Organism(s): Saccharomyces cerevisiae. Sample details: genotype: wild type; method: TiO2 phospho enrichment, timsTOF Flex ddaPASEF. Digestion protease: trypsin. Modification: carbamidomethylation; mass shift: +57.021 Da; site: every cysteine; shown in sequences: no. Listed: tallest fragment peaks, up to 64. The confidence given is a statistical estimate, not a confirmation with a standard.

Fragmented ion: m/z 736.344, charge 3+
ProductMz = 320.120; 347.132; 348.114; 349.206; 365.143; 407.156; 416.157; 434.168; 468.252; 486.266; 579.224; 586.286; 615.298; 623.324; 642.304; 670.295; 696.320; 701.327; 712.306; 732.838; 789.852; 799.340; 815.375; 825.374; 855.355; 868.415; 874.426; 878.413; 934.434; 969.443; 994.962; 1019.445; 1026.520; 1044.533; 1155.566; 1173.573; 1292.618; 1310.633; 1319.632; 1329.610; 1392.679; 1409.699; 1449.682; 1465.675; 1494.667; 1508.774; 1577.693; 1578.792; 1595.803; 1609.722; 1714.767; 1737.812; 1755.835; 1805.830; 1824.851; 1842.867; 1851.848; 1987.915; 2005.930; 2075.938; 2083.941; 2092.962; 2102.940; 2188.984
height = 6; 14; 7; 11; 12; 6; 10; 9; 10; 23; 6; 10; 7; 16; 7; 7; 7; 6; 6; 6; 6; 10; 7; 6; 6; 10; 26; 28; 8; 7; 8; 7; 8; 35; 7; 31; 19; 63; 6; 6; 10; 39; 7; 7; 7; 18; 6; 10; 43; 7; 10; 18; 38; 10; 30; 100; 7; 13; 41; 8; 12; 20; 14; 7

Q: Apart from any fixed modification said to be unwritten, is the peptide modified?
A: The answer is no.

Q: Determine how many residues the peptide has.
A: 19 residues in total.

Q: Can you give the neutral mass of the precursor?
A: Subtract 1.00728 from the m/z and multiply the result by 3: 2206.010 Da.

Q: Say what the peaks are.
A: y3 +TTK = 349.206; y4 +H = 486.266; y5 +H = 623.324; y7 +HN = 874.426; y9 +GL = 1044.533; y10 +E = 1173.573; y11 +H = 1310.633; y12 +V = 1409.699; y13 +V = 1508.774; y14 +S = 1595.803; y15 +C = 1755.835; y15²⁺ = 878.413; y16 +S = 1842.867; y17 +Y = 2005.930; y18 +S = 2092.962; b3 +NSY = 365.143; y4-H2O = 468.252; y9-H2O = 1026.520; y10-H2O = 1155.566; y11-H2O = 1292.618; y12-NH3 = 1392.679; y15-H2O = 1737.812; y16-H2O = 1824.851; y17-H2O = 1987.915; y17-NH3²⁺ = 994.962; y18-NH3 = 2075.938; b3-H2O = 347.132; b3-NH3 = 348.114; b4-H2O = 434.168

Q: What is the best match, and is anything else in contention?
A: {"NSYSCSVVHEGLHNHHTTK": "secure"}

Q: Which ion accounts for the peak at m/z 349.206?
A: At m/z 349.206 the ion is y3, which denotes the last 3 residues (TTK), charge 1+.

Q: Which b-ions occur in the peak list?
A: b3.

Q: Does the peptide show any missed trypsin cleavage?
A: Count: 0.